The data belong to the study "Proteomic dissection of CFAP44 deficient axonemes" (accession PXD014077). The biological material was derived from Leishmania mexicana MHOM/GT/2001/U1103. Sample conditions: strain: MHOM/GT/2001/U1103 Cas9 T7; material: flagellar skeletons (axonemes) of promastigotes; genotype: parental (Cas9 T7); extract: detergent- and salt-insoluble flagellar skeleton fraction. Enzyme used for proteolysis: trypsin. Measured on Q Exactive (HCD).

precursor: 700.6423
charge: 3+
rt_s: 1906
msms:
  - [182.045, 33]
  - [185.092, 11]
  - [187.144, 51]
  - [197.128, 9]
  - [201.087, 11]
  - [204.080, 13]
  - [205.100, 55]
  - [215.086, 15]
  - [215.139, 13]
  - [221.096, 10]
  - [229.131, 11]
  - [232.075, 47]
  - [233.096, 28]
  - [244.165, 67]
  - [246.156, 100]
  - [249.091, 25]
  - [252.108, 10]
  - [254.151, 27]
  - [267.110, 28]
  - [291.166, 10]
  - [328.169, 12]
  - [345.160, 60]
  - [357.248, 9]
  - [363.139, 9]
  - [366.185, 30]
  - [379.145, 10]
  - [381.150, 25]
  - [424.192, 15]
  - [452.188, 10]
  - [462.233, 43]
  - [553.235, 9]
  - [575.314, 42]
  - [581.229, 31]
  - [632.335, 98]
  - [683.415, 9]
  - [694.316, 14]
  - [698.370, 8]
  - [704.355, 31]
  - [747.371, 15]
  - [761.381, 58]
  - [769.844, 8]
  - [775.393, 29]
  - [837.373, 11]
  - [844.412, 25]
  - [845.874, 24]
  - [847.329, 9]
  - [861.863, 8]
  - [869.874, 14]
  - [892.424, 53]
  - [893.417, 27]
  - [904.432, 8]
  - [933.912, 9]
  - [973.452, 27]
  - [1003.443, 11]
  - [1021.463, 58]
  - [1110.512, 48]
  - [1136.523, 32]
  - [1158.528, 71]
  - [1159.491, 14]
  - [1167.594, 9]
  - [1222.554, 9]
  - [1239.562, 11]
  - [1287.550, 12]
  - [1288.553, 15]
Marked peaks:
- 246.156: y2+ +AR
- 462.233: y4+ +SE
- 575.314: y5+ +L
- 632.335: y6+ +G
- 761.381: y7+ +E
- 892.424: y8+ +M
- 1021.463: y9+ +E
- 1158.528: y10+ +H
- 1287.550: y11+ +E
- 769.844: y13++ +NH
- 869.874: y15++ +AE
- 249.091: b2+ +M(ox)T
- 229.131: y2-NH3+
- 1003.443: y9-H2O+
- 185.092: b2-CH4SO+
- 221.096: a2+
- 363.139: internal ENH-H2O
- 381.150: internal ENH
- 452.188: internal AENH
- 1288.553: y11+ 13C
Candidates, best first:
  M(ox)TIAENHEHEMEGLSEAR | 0.99
Formula: C84H134N26O33S2
Monoisotopic mass: 2098.9048 Da
Precursor mass error: +0.1 ppm
Share of listed intensity explained: 41%
Protein's organism: Leishmania mexicana
Order not fixed by the main ion series: M1-T2, A4-E5, N6-H7, S15-E16, A17-R18